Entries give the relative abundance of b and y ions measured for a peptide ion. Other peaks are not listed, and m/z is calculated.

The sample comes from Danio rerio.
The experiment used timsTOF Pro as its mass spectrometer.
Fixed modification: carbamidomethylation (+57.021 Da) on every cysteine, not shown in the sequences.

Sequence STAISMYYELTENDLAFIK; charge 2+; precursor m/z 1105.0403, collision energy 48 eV
260.124(486) b3
260.197(360) y2
373.208(810) b4
407.265(954) y3
460.240(927) b5
478.302(999) y4
591.281(108) b6
591.386(270) y5
706.413(81) y6
754.344(513) b7
820.456(288) y7
917.407(369) b8
949.499(198) y8
1046.450(306) b9
1050.547(441) y9
1163.631(189) y10
1292.673(423) y11
1389.624(117) b12
1455.737(405) y12

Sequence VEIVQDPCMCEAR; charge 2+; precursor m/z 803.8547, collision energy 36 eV
229.118(234) b2
246.156(414) y2
342.202(657) b3
375.199(90) y3
441.271(621) b4
535.229(468) y4
569.329(468) b5
666.270(360) y5
684.356(657) b6
923.353(999) y7
1038.380(441) y8
1166.439(81) y9
1265.507(198) y10
1378.591(81) y11

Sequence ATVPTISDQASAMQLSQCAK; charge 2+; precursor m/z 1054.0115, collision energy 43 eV
272.160(630) b3
369.213(799) b4
378.181(369) y3
470.261(400) b5
506.239(999) y4
583.345(738) b6
593.271(338) y5
670.377(553) b7
706.355(507) y6
785.404(169) b8
834.414(830) y7
913.463(154) b9
965.454(184) y8
984.500(200) b10
1036.491(599) y9
1322.619(138) y12
1601.784(323) b16

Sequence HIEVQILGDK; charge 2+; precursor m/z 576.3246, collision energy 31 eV
251.150(999) b2
262.140(900) y2
380.193(549) b3
432.245(506) y4
479.261(141) b4
545.329(689) y5
607.320(619) b5
720.404(549) b6
772.456(127) y7
833.488(366) b7
901.499(366) y8
1005.536(183) b9
1014.583(155) y9

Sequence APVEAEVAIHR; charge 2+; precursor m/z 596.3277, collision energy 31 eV
268.166(341) b3
312.178(208) y2
397.208(999) b4
425.262(734) y3
468.245(278) b5
496.299(681) y4
595.367(516) y5
597.288(165) b6
696.356(162) b7
724.410(635) y6
767.393(248) b8
795.447(877) y7
880.477(30) b9
924.490(698) y8
1017.536(46) b10
1023.558(255) y9
1120.611(69) y10